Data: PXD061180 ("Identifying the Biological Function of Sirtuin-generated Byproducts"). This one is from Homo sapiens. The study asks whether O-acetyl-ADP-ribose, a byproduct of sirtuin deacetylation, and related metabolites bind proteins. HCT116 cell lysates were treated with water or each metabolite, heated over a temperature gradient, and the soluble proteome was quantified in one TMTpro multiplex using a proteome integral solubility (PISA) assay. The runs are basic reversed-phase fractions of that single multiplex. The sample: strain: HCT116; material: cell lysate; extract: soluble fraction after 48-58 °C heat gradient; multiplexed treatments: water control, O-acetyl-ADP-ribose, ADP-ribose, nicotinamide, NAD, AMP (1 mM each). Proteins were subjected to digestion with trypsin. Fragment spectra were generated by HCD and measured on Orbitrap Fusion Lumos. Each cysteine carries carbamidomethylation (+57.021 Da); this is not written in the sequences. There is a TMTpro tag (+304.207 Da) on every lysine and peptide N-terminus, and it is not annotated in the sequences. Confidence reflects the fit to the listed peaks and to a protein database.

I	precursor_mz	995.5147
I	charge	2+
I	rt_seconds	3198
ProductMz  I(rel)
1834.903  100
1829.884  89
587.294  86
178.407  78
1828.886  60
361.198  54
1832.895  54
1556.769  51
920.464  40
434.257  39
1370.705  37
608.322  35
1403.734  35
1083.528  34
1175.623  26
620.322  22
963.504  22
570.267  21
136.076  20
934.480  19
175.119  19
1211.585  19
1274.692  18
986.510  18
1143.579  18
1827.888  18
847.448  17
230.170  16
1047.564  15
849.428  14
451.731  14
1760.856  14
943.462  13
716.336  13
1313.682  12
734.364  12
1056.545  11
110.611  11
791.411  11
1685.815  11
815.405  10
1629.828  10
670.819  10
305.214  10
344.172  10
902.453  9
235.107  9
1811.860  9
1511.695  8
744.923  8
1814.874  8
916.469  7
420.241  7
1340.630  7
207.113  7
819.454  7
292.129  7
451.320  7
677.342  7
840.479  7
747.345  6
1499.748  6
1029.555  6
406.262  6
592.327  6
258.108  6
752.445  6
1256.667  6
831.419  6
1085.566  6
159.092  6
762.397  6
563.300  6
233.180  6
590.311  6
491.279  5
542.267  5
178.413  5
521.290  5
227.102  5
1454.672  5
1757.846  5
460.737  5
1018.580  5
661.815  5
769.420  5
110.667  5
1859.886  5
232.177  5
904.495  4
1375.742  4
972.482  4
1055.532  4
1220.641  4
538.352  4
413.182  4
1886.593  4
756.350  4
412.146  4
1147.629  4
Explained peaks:
- y1, 175.119
- y2, 361.198
- y4, 587.294
- y5, 716.336
- y6, 815.405
- y7, 943.462
- y8, 1056.545
- y9, 1143.579
- y10, 1256.667
- y11, 1313.682
- y12, 1370.705
- y13, 1499.748
- y14, 1556.769
- b1, 434.257
- b2, 491.279
- b3, 620.322
- b4, 677.342
- b5, 734.364
- b6, 847.448
- b7, 934.480
- b8, 1047.564
- b9, 1175.623
- b10, 1274.692
- b11, 1403.734
- b13, 1629.828
- y2-NH3, 344.172
- y4-NH3, 570.267
- b7-H2O, 916.469
- b8-H2O, 1029.555
- a1, 406.262
- a3, 592.327
- a6, 819.454
- a9, 1147.629
- a11, 1375.742
- precursor-H2O++, 986.510
- internal-EP, 227.102
- internal-PEW, 413.182
- imm(W), 159.092
- cleaved tag, 305.214
Peptide: EGEGGLSLQVEPEWR
Estimated confidence: very strong
Elemental formula: C81[13C]7H137N21[15N]2O29
Theoretical neutral mass: 1989.0128 Da
Precursor mass error: +1.0 ppm
Backbone bonds with an ion: 13 of 14
Order taken from the database: P12-E13